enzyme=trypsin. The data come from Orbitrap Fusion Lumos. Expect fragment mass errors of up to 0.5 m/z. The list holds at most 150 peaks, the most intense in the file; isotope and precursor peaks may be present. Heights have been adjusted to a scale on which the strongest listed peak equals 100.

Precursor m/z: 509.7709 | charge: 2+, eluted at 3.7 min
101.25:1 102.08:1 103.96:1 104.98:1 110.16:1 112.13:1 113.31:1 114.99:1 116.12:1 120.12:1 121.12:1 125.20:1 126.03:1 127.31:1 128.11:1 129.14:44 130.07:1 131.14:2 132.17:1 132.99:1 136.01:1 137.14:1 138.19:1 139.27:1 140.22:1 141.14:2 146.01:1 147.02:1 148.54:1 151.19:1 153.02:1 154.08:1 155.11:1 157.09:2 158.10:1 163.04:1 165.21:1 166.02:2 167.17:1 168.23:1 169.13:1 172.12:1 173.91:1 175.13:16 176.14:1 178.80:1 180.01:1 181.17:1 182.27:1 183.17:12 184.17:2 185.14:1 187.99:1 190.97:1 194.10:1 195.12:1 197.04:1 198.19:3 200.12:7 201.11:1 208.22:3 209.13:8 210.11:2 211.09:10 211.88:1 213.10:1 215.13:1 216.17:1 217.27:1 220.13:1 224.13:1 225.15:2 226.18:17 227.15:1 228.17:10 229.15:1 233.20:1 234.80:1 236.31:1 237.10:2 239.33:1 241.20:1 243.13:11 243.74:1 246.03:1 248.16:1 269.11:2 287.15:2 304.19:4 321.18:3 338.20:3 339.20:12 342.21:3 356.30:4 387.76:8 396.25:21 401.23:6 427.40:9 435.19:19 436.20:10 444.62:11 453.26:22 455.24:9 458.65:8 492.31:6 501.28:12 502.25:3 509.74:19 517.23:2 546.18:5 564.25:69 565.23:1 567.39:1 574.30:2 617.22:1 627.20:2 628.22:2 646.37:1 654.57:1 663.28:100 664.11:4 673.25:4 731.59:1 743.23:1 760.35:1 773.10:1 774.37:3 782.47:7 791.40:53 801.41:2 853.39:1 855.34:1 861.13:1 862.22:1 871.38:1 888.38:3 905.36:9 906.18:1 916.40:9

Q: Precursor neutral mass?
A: With 1.00728 as the proton mass, (m/z − 1.00728) × 2 = 1017.527 Da.

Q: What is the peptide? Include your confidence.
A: LNKVEMER
Confidence: 0.99

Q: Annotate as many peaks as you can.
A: y1 = 175.13 | y2 = 304.19 | y3 = 435.19 | y4 = 564.25 | y5 = 663.28 | y6 = 791.40 | y6^2 = 396.25 | y7 = 905.36 | y7^2 = 453.26 | b2 = 228.17 | b3 = 356.30 | b4 = 455.24 | y1-H2O = 157.09 | y2-NH3 = 287.15 | y4-H2O = 546.18 | y6-NH3 = 774.37 | y7-NH3 = 888.38 | b2-NH3 = 211.09 | b3-H2O = 338.20 | b3-NH3 = 339.20 | a2 = 200.12 | y4 13C = 565.23 | y5 13C = 664.11 | y7 13C = 906.18

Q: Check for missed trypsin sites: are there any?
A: 1 found, after K3.

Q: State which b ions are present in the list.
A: b2, b3 and b4.

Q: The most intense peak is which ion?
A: The ion observed at m/z 663.28 is y5. It represents the last 5 residues (VEMER), charge 1+.

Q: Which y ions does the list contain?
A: y1, y2, y3, y4, y5, y6 and y7.